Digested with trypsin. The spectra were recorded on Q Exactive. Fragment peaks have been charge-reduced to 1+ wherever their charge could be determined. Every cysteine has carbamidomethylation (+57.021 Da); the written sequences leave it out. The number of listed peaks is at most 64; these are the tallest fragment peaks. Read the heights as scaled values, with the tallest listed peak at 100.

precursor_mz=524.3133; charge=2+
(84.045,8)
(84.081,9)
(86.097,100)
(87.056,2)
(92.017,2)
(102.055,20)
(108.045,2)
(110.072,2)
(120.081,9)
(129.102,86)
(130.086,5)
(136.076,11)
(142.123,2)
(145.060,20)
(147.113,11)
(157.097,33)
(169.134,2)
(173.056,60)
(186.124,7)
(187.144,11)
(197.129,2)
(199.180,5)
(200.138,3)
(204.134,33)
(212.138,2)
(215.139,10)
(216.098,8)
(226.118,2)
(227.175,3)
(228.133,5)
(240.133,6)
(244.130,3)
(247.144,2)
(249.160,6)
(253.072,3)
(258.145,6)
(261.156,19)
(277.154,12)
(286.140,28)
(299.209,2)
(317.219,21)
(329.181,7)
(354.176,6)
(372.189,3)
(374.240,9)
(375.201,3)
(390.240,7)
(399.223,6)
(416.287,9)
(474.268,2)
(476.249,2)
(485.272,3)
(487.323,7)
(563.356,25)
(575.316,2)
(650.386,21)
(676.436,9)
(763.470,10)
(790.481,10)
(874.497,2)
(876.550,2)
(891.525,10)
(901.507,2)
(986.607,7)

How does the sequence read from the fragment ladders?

With a charge of 2+, the precursor at m/z 524.3133 amounts to 1046.612 Da as a neutral molecule.

Reading the y ions from the C-terminus, with water plus a proton (19.018) as the start:
y1 147.113: +128.095 = K
y2 204.134: +57.021 = G
y3 317.219: +113.085 = L/I
y4 416.287: +99.068 = V
y5 563.356: +147.069 = F
y6 676.436: +113.080 = L/I
y7 790.481: +114.045 = N
y8 891.525: +101.044 = T
Beyond the last y ion, up to the whole peptide (MH+): 156.09 = a gap that fits R, or G + V (order open)

Take a proton (1.007) as the start and read the b series from the N-terminus:
b? 157.097: +156.090 = a gap that fits R, or G + V (order open)
b? 258.145: +101.048 = T
b? 372.189: +114.044 = N
b? 485.272: +113.083 = L/I
b? 901.507: +416.235 = unidentified residues
Last b ion to MH+ minus water: 128.10 = K

From these steps alone: (156.090 Da)TNLFVLGK. L is written for L/I.

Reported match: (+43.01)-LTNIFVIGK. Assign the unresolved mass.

156.090 = (+43.01)-L (calculated 156.090)
Whole peptide: calculated 1046.612 Da, measured 1046.612.

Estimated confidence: fairly confident, 90%
Assignments:
m/z 147.113: y1 +K
m/z 204.134: y2 +G
m/z 317.219: y3 +I
m/z 416.287: y4 +V
m/z 563.356: y5 +F
m/z 676.436: y6 +I
m/z 790.481: y7 +N
m/z 891.525: y8 +T
m/z 157.097: b1 +(+43.01)-L
m/z 258.145: b2 +T
m/z 372.189: b3 +N
m/z 485.272: b4 +I
m/z 901.507: b8
m/z 130.086: y1-NH3
m/z 186.124: y2-H2O
m/z 299.209: y3-H2O
m/z 874.497: y8-NH3
m/z 240.133: b2-H2O
m/z 354.176: b3-H2O
m/z 129.102: a1
m/z 200.138: internal NI-CO
m/z 216.098: internal TN
m/z 228.133: internal NI
m/z 247.144: internal FV
m/z 329.181: internal TNI
m/z 375.201: internal NIF
m/z 474.268: internal NIFV
m/z 476.249: internal TNIF
m/z 84.081: immonium K-NH3
m/z 86.097: immonium L/I
m/z 87.056: immonium N
m/z 120.081: immonium F